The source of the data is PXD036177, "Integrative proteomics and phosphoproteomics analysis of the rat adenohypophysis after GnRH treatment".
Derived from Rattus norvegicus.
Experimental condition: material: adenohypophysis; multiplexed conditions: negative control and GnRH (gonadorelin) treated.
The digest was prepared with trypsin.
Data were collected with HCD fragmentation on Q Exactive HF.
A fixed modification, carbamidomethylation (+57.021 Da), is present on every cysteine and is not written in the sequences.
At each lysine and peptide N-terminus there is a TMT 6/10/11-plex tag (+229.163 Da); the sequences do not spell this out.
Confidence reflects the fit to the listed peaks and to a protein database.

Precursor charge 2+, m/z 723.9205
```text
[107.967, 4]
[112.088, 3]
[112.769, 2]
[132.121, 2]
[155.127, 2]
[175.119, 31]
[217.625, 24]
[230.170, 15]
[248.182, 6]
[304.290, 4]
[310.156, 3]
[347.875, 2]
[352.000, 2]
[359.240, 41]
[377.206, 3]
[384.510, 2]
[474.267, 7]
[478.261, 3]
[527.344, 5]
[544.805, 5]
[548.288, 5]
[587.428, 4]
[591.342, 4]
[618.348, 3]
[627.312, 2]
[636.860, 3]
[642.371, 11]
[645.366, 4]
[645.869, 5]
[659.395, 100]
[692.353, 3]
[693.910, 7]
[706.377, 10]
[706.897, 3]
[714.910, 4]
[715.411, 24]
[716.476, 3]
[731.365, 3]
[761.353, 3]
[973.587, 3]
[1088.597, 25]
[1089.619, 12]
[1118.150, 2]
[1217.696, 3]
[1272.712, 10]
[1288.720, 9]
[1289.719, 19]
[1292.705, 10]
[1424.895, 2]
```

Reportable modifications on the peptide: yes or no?
The answer is no.

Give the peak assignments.
y1 (175.119), y3 (359.240), y4 (474.267), y6 (731.365), b1 (587.428), b2 (716.476), b4 (973.587), b5 (1088.597), b5²⁺ (544.805), b7 (1272.712), b7²⁺ (636.860), precursor-H2O²⁺ (714.910), precursor-NH3²⁺ (715.411), imm. R-NH3 (112.088), tag ion (230.170)

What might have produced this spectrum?
1) KEQEDLAR (probable)

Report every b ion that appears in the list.
b1, b2, b4, b5 and b7.